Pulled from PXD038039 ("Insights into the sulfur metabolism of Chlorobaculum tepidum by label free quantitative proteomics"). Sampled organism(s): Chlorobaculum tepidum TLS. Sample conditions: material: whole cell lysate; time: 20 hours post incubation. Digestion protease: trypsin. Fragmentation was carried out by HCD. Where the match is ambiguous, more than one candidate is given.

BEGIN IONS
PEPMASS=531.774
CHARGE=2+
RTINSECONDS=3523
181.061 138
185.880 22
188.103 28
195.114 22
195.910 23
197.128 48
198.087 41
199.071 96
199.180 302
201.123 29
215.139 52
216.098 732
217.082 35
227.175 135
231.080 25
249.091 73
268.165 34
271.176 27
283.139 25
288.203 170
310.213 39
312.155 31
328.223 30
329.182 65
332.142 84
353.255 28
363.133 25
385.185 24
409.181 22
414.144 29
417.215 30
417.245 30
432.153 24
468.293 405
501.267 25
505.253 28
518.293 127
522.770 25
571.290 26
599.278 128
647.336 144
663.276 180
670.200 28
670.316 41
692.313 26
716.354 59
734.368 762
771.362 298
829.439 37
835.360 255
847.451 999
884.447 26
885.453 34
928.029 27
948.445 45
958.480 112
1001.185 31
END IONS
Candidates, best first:
1) SQLSETELR, high
Modified residues: none; Elemental formula: C43H75N13O18; Monoisotopic mass: 1061.5353 Da; Bond coverage: 6 of 8; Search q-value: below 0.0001; Source protein: Rubrerythrin family protein (CT0830, Q8KE60)
Peak labels: 188.103 (a2); 198.087 (b2-H2O); 199.071 (b2-NH3); 201.123 (internal LS); 216.098 (b2); 217.082 (internal SE); 271.176 (y2-NH3); 288.203 (y2); 312.155 (b3-NH3); 329.182 (b3); 417.245 (y3); 501.267 (y4-NH3); 518.293 (y4); 522.770 (precursor-H2O(2+)); 647.336 (y5); 716.354 (y6-H2O); 734.368 (y6); 829.439 (y7-H2O); 847.451 (y7); 958.480 (y8-NH3)